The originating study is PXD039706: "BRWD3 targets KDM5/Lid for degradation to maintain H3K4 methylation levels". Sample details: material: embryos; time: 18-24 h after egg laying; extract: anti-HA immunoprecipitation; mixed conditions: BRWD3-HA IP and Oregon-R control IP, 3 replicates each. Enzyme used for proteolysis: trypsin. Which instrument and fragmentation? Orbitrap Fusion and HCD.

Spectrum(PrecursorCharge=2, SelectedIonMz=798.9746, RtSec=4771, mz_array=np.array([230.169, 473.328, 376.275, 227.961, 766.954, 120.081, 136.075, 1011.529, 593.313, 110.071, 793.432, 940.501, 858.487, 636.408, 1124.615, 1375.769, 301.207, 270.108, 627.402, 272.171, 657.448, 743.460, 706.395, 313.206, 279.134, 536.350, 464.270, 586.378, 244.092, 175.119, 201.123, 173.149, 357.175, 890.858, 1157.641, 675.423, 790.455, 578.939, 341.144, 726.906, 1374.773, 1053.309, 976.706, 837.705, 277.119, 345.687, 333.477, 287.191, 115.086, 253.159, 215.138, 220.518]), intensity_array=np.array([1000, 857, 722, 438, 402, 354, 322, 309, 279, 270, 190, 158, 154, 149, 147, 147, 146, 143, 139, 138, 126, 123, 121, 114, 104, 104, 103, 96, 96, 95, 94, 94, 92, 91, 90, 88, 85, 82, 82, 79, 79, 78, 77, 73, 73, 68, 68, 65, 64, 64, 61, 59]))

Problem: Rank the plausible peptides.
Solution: (tmt)-AYELSFALPK(tmt), very strong

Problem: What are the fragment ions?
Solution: 230.169 = cleaved tag; 473.328 = y2; 376.275 = y1; 120.081 = imm(F); 136.075 = imm(Y); 1011.529 = b7; 593.313 = b3; 793.432 = b5; 940.501 = b6; 1124.615 = b8; 301.207 = b1; 657.448 = y4; 706.395 = b4; 464.270 = b2; 201.123 = LS internal; 790.455 = parent-NH3++

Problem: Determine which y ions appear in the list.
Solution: y1, y2 and y4.

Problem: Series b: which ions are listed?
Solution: b1, b2, b3, b4, b5, b6, b7 and b8.

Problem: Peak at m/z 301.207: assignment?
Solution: m/z 301.207 is labelled b1, which refers to the first residue (A), charge 1+.

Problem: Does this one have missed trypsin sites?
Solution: No.